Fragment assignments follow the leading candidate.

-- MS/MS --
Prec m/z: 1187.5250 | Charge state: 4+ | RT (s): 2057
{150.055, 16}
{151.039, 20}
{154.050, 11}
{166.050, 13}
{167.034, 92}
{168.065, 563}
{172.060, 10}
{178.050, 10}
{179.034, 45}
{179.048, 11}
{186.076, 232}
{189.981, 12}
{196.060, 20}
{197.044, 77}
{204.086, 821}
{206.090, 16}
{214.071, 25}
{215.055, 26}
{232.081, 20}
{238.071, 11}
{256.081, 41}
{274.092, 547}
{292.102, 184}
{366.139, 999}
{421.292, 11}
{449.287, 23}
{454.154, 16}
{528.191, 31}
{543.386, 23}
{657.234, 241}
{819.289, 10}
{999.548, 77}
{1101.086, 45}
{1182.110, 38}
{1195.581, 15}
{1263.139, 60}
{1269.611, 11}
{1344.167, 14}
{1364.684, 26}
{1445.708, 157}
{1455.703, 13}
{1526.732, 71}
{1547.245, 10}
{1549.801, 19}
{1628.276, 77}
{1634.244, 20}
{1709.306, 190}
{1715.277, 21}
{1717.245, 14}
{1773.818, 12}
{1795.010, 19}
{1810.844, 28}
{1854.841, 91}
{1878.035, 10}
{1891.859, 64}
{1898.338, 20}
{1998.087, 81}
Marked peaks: no ion series assigned
Putative peptide: not identified

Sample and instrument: Sample conditions: material: plasma. Protease for the digest: trypsin. Precursor fragmentation: HCD.